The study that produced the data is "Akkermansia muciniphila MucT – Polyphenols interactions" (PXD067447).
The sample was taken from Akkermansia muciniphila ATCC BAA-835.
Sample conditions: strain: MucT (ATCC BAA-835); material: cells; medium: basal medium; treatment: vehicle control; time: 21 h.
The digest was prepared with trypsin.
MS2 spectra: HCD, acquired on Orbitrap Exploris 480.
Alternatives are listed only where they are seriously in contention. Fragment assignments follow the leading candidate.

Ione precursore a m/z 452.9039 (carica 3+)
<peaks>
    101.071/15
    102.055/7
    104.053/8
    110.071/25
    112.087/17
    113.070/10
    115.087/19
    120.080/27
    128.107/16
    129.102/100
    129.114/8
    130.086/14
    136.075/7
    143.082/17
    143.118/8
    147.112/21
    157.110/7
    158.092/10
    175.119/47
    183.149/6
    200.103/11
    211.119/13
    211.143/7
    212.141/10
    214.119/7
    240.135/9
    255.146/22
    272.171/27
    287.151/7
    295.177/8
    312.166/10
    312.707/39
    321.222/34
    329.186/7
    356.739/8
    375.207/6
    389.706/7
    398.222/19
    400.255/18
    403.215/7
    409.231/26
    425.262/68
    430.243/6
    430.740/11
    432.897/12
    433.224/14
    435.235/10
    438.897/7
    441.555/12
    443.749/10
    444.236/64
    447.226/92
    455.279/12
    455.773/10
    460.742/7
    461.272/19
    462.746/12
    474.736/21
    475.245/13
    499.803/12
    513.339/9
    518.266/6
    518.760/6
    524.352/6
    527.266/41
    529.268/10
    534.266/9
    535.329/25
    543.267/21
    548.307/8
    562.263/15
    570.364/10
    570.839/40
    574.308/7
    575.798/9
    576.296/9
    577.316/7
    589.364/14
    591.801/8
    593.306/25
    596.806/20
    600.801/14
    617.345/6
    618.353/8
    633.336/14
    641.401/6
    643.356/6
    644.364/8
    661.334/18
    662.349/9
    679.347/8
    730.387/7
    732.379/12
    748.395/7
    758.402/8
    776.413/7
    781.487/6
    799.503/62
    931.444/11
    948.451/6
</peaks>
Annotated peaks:
y1 +R	175.12
y2 +P	272.17
y3 +H	409.23
y6 2+ +VMR	398.22
y7 2+ +E	462.75
y8 2+ +E	527.27
b3 +FRE	433.22
b4 +E	562.26
b5 +V	661.33
b7 2+ +MR	474.74
b8 2+ +H	543.27
b9 2+ +P	591.80
y1-H2O	157.11
y1-NH3	158.09
y2-NH3	255.15
y4-NH3	548.31
y5-NH3	679.35
y6-NH3 2+	389.71
y8-H2O 2+	518.27
y8-NH3 2+	518.76
y9-NH3 2+	596.81
b2-NH3	287.15
b7-NH3	931.44
b8-H2O 2+	534.27
a5	633.34
parent-NH3 3+	447.23
E immonium	102.06
M immonium	104.05
H immonium	110.07
R-NH3 immonium	112.09
F immonium	120.08
R immonium	129.11
Interpretation: FREEVMRHPR 99%
Molecular formula: C58H93N21O15S
Calculated monoisotopic mass: 1355.6881 Da
Precursor mass error: +1.3 ppm
Intensity explained: 36%
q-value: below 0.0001
Residues the ladder does not order: F1-R2, M6-R7